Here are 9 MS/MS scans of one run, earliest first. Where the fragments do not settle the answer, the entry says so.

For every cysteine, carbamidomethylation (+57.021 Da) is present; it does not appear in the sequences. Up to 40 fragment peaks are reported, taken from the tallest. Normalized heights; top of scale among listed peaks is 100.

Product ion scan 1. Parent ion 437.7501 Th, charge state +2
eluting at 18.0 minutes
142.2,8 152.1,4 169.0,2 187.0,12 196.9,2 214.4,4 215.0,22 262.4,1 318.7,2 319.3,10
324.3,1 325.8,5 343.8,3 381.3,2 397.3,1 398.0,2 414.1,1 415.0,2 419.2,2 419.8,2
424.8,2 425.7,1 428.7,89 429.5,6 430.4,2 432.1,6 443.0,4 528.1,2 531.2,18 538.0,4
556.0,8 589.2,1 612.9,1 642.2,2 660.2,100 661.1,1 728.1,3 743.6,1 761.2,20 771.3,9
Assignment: LTEVLGDK
Certainty: 99%
Precursor error: +5.6 ppm | Measured neutral mass: 873.486 Da
Labelled peaks: y6 = 660.2, precursor-H2O²⁺ = 428.7, b2 = 215.0, y7 = 761.2, y5 = 531.2, a2 = 187.0, y3 = 319.3, b5 = 556.0, y4 = 432.1, b3-H2O = 325.8, b4 = 443.0, b3 = 343.8, b7 = 728.1, a5 = 528.1, b2-H2O = 196.9, y6 iso1 = 661.1

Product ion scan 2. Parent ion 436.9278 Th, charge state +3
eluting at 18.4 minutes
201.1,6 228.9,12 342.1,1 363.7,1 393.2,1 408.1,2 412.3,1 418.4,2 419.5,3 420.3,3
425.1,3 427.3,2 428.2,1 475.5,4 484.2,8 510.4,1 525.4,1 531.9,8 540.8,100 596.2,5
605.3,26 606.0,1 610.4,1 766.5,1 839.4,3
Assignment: VEIQLNSIHKK
Certainty: 99%
Precursor error: +4.1 ppm | Measured neutral mass: 1307.762 Da
Labelled peaks: y9²⁺ = 540.8, y10²⁺ = 605.3, b2 = 228.9, y9-H2O²⁺ = 531.9, y8²⁺ = 484.2, a2 = 201.1, y10-H2O²⁺ = 596.2, y7²⁺ = 420.3, y7 = 839.4

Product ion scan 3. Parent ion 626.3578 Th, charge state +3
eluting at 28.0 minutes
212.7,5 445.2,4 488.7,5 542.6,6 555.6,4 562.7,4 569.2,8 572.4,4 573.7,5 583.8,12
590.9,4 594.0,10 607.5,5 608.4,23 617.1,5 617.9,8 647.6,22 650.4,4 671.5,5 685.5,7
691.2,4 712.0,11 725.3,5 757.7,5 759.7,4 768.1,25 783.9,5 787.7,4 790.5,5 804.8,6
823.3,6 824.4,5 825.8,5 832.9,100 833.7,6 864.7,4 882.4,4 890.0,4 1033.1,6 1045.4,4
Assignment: IVELEPSENRLILSHK
Certainty: 90%
Precursor error: +5.2 ppm | Measured neutral mass: 1876.052 Da
Labelled peaks: y14²⁺ = 832.9, b7 or y13²⁺ = 768.1, y11²⁺ = 647.6, b5 or b10²⁺ = 583.8, y12²⁺ = 712.0, b2 = 212.7

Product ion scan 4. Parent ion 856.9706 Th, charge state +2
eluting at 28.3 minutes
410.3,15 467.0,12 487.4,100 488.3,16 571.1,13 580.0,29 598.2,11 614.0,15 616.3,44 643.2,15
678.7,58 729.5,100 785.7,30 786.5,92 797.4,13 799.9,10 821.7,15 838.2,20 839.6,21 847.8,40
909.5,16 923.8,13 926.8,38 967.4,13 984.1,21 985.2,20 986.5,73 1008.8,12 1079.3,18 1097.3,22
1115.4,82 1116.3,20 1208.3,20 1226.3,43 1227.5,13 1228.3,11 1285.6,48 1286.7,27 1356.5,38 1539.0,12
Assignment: AALTAGLEEAGIEPSKR
Certainty: 99%
Precursor error: +9.4 ppm | Measured neutral mass: 1711.927 Da
Labelled peaks: y6 or y14²⁺ = 729.5, y4 = 487.4, y7 = 786.5, y10 = 1115.4, y9 = 986.5, y13²⁺ = 678.7, y12 = 1285.6, y5 = 616.3, b13 = 1226.3, precursor-H2O²⁺ = 847.8, y13 = 1356.5, y15²⁺ = 785.7, y12 iso1 = 1286.7, y10 iso1 = 1116.3, b9-H2O = 838.2, b10-H2O = 909.5, y4 iso1 = 488.3, y12²⁺ = 643.2, b5-H2O = 410.3, y16²⁺ = 821.7, b13 iso1 = 1227.5, b6-H2O = 467.0, b7 = 598.2

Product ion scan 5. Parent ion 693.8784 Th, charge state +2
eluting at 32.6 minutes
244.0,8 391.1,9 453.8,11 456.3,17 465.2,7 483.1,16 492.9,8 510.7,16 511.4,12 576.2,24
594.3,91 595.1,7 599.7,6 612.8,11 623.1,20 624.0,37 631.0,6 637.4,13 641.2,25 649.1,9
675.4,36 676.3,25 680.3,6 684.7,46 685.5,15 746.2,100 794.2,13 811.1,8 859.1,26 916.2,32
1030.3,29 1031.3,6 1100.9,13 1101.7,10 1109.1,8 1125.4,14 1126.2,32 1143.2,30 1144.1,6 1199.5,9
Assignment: LGDANGIGINAFPK
Certainty: 99%
Precursor error: +8.6 ppm | Measured neutral mass: 1385.742 Da
Labelled peaks: y7 = 746.2, precursor-H2O²⁺ = 684.7, b7-NH3 = 624.0, b12-NH3 = 1126.2, y9 = 916.2, b12 = 1143.2, y10 = 1030.3, y8 = 859.1, b7 = 641.2, y5 = 576.2, b7-H2O = 623.1, precursor-NH3²⁺ = 685.5, b12-H2O = 1125.4, y13²⁺ = 637.4, b9-NH3 = 794.2, b5-NH3 = 453.8, y3 = 391.1, y12-NH3 = 1199.5, b9 = 811.1, y2 = 244.0, y12-H2O²⁺ = 599.7, b8-H2O = 680.3, y10 iso1 = 1031.3, b12 iso1 = 1144.1

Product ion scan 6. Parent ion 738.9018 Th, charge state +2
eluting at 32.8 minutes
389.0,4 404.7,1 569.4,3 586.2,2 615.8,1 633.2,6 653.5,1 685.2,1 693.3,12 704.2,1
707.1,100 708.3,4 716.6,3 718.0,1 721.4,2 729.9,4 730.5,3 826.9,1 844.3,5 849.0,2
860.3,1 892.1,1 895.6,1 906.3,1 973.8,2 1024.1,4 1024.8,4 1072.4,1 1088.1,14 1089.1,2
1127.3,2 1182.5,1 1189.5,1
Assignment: M(ox)LRTDNILDTIR
Certainty: 99%
Precursor error: +8.4 ppm | Measured neutral mass: 1475.789 Da
Labelled peaks: b9 = 1088.1, b5 = 633.2, y7 = 844.3, precursor-H2O²⁺ = 729.9, b9 iso1 = 1089.1

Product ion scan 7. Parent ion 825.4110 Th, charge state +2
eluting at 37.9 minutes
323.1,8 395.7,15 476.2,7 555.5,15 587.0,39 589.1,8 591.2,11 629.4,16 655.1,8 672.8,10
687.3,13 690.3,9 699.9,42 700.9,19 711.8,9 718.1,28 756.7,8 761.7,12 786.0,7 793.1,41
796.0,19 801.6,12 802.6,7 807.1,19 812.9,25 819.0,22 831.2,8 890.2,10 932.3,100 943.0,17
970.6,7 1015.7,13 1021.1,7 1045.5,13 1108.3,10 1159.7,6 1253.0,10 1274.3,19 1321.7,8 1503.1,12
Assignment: EFVNDILGGNDDITK
Certainty: 99%
Precursor error: +7.9 ppm | Measured neutral mass: 1648.807 Da
Labelled peaks: y9 = 932.3, b5-H2O = 587.0, b6 = 718.1, y8 = 819.0, y12 = 1274.3, y10 = 1045.5, y13²⁺ or y6-H2O = 687.3, y5 = 591.2, a6 = 690.3, b7 = 831.2, y4 = 476.2

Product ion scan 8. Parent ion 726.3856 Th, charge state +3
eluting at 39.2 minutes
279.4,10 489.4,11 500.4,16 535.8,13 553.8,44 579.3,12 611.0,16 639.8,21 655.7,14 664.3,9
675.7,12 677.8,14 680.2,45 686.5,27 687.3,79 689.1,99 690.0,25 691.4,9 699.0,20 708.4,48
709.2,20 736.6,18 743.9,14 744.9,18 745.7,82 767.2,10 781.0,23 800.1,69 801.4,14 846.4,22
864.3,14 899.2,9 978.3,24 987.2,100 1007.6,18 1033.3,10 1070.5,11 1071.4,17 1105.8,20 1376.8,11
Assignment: VGHTGTLDPEVDGVLPICIGK
Certainty: 90%
Precursor error: +7.0 ppm | Measured neutral mass: 2176.135 Da
Labelled peaks: b19²⁺ = 987.2, b14²⁺ = 689.1, b15²⁺ = 745.7, y6 = 687.3, y7 = 800.1, b14-H2O²⁺ = 680.2, b11²⁺ = 553.8, b13²⁺ = 639.8, y13²⁺ = 699.0, y10 = 1071.4, b12²⁺ = 611.0, y8 = 899.2

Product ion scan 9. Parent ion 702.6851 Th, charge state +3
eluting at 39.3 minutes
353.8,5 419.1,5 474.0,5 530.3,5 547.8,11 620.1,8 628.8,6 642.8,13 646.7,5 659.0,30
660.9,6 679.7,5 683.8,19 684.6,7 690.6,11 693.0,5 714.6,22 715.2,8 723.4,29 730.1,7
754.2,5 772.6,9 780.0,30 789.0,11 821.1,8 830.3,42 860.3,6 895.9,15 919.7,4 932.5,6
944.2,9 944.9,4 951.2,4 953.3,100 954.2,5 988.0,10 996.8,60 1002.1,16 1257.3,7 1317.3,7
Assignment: not identified
Measured neutral mass: 2105.033 Da

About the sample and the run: Material from Trichococcus patagoniensis was analysed. Proteins were proteolysed with trypsin. Fragmentation was carried out by CID, with LTQ Orbitrap as the instrument. Fragment tolerance: 0.5 m/z.